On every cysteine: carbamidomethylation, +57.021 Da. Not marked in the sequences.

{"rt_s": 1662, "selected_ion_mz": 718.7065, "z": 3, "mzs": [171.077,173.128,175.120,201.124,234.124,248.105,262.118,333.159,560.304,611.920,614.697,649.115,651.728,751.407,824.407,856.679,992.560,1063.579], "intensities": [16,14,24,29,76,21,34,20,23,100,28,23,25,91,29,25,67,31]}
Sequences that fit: {"NFAEKAPSM(ox)VAAAVTYSKPR": 0.90}
Modifications: oxidation on M9; Formula: C95H152N26O29S; Calculated monoisotopic mass: 2153.0939 Da; Precursor mass error: +1.7 ppm; Intensity explained: 57%; Cleavages seen: 6 of 19; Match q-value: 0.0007; Protein match: ATP synthase F(0) complex subunit g, mitochondrial (Atp5mg, Q9CPQ8); Neutral mass: 2153.098 Da; Residues the ladder does not order: N1-F2, E4-V10, A12-V14, T15-P19
Fragment assignments: int(VT-CO) 173.128, y1 175.120, int(VT) 201.124, a2 234.124, b2 262.118, b3 333.159, y6 751.407, y9 992.560, y10 1063.579

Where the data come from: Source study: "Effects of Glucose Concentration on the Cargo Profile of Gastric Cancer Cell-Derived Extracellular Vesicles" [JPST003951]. Material from Mus musculus was analysed. Conditions of this sample: strain: GAN-KP gastric cancer cells; material: extracellular vesicles from conditioned medium. Proteins were proteolysed with trypsin. Instrument of acquisition: Q Exactive.